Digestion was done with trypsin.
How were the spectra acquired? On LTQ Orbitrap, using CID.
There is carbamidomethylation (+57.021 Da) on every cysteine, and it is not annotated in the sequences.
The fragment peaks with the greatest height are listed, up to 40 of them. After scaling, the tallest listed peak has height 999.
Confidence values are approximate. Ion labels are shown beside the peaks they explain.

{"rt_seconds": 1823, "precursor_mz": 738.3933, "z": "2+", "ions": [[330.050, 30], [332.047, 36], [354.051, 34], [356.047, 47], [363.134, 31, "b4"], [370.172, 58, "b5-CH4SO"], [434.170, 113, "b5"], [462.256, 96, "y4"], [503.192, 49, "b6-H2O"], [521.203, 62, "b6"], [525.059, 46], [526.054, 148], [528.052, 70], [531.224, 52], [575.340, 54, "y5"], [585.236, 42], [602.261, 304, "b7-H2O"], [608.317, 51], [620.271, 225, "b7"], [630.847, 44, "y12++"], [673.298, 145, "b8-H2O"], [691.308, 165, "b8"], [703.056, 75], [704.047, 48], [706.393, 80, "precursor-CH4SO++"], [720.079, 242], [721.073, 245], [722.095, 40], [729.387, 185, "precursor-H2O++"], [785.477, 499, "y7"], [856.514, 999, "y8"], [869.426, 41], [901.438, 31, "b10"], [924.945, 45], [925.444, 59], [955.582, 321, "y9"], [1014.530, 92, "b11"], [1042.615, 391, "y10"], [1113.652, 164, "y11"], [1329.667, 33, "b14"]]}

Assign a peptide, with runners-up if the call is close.
SGAM[Oxidation]ASVAPIISEVK (confidence 99%)

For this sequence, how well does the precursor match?
The calculated value is m/z 738.3923, and the resulting error is +1.3 ppm.